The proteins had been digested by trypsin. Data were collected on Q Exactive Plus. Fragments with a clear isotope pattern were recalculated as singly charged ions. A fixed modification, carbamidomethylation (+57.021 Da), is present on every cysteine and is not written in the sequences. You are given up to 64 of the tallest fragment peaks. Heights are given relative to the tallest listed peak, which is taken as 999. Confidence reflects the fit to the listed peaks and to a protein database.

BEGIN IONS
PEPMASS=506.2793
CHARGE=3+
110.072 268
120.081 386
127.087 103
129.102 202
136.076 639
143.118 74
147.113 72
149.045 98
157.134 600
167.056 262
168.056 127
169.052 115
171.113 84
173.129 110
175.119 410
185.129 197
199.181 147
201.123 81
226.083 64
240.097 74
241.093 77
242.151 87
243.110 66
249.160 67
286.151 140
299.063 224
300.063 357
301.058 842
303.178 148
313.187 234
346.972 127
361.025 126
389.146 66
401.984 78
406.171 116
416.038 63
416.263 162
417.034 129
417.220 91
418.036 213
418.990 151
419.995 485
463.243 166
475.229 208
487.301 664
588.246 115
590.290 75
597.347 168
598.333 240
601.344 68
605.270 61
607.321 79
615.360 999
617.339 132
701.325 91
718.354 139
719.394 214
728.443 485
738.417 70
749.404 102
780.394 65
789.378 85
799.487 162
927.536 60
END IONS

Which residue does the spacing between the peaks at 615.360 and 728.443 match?
The interval measures 113.083 and matches leucine or isoleucine (L/I), residue mass 113.084.

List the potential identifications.
AIQYNQALQALQR (99%)

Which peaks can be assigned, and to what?
136.076 Y immonium; 157.134 a2; 175.119 y1; 185.129 b2; 242.151 int(IQ); 243.110 int(NQ); 286.151 y2-NH3; 303.178 y2; 313.187 b3; 406.171 int(QYN); 416.263 y3; 487.301 y4; 590.290 b5; 598.333 y5-NH3; 615.360 y5; 701.325 b6-NH3; 718.354 b6; 728.443 y6; 799.487 y7; 927.536 y8